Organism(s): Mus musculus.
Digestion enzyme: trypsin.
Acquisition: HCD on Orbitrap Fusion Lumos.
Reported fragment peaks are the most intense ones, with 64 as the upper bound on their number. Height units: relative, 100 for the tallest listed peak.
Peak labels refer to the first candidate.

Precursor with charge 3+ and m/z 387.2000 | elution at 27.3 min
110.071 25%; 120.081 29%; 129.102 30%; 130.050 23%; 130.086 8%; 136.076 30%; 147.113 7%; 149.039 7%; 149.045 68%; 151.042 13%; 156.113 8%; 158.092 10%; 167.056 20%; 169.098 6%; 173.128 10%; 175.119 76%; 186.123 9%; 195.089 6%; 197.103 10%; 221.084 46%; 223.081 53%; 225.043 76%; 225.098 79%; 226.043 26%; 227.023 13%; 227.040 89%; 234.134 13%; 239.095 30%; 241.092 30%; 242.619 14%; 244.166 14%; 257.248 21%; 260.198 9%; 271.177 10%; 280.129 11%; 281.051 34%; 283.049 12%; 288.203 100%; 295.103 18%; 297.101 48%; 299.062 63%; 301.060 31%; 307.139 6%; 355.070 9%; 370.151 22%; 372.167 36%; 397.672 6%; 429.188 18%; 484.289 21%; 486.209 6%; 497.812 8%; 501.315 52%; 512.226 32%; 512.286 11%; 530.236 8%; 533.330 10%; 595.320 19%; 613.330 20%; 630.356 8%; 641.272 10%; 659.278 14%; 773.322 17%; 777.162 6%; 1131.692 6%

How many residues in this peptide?
Number of residues: 10.

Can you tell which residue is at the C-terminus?
That is arginine (R).

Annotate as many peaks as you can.
y1 (175.12), y2 (288.20), y4 (501.32), y5 (630.36), b2 (225.10), b3 (372.17), b4 (429.19), b5 (530.24), b6 (659.28), b7 (773.32), y1-17 (158.09), y2-17 (271.18), y4-17 (484.29), y5-17 (613.33), b5-18 (512.23), b6-18 (641.27), a2 (197.10), imm(H) (110.07), imm(F) (120.08)

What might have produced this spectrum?
SHFGTENVLR, 99%